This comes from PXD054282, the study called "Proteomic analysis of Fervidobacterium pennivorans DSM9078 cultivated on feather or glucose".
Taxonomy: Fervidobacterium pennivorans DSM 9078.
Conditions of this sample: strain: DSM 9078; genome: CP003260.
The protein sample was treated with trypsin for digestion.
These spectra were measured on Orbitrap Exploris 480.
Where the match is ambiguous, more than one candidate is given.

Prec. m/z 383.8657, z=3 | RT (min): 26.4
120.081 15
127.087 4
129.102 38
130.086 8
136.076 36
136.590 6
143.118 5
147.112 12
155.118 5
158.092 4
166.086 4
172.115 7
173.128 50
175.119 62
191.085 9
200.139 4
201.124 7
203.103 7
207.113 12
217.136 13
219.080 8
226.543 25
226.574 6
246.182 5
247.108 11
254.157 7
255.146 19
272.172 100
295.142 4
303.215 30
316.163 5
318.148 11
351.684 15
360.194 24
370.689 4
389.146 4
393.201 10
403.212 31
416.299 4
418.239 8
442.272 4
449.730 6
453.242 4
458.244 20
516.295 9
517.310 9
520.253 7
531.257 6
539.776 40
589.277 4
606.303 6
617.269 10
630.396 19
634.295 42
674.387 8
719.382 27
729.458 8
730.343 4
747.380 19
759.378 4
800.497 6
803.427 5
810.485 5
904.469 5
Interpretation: AYRENLMPR
Estimated confidence: 99%
Alternatives: none in contention
PTMs: none | Calculated monoisotopic mass: 1148.5761 Da | Backbone bonds with an ion: 8 of 8 | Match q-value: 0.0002 | Protein match: Carbohydrate ABC transporter substrate-binding protein, CUT1 family (Ferpe_1016, H9UC82) | Location: 220-228 | Species: Fervidobacterium pennivorans
Identified fragments: 136.076 imm Y | 136.590 y2++ | 158.092 y1-NH3 | 175.119 y1 | 207.113 a2 | 255.146 y2-NH3 | 272.172 y2 | 403.212 y3 | 449.730 y7-NH3++ | 458.244 y7++ | 516.295 y4 | 520.253 b4 | 539.776 y8++ | 606.303 a5 | 617.269 b5-NH3 | 634.295 b5 | 719.382 a6 | 747.380 b6 | 759.378 y6
Probable second peptide in the scan: TVM[Oxidation]AVLVDKR (3+, m/z 383.22): 201.124 b2 | 303.215 y2 | 418.239 y3 | 517.310 y4 | 630.396 y5 | 729.458 y6 | 800.497 y7